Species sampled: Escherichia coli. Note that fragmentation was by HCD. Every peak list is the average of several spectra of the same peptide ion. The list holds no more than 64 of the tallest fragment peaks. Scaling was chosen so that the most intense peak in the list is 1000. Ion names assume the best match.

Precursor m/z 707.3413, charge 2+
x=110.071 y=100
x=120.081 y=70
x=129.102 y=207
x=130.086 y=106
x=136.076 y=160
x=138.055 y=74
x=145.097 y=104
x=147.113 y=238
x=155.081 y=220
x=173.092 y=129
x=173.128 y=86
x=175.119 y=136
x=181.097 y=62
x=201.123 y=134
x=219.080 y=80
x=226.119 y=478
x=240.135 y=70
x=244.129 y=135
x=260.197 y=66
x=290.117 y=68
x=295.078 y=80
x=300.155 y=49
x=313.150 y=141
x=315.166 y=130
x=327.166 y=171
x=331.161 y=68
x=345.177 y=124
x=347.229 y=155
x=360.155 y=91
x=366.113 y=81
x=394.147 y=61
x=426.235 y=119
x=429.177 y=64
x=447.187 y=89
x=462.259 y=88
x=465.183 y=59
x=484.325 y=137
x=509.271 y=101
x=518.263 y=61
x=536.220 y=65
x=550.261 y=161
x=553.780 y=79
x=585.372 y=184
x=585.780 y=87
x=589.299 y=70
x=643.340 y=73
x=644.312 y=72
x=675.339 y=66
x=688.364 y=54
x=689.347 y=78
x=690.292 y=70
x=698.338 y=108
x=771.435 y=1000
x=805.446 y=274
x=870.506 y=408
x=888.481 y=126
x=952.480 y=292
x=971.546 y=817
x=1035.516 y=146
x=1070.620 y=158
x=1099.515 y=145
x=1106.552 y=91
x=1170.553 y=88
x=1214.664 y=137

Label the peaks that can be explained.
b3-H2O	226.119
y8	952.480
y7	805.446
y1	147.113
b2-H2O	155.081
y1-H2O	129.102
y9²⁺	550.261
y3	347.229
y9-CH4SO	1035.516
y9	1099.515
b3	244.129
b4	315.166
b2	173.092
y8-CH4SO	888.481
y6-NH3²⁺	345.177
p-H2O²⁺	698.338
y1-NH3	130.086
a2	145.097
int PFD	360.155
y10-CH4SO	1106.552
int PFDS	447.187
y4	462.259
y10	1170.553
y10²⁺	585.780
int AM(+15.99)M(+15.99)	366.113
y10-CH4SO²⁺	553.780
y6-NH3	689.347
b7-CH4SO	644.312
imm F	120.081
b7-H2O	690.292
int AAM(+15.99)	290.117
p-CH4SO²⁺	675.339
y2	260.197
y9-CH4SO²⁺	518.263
int M(+15.99)M(+15.99)V	394.147
int AM(+15.99)M(+15.99)V	465.183
y6-H2O	688.364

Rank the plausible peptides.
ATAAM(+15.99)M(+15.99)VPFDSIK
Certainty: 99%

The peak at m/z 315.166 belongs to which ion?
m/z 315.166 is b4: the first 4 residues (ATAA), charge 1+.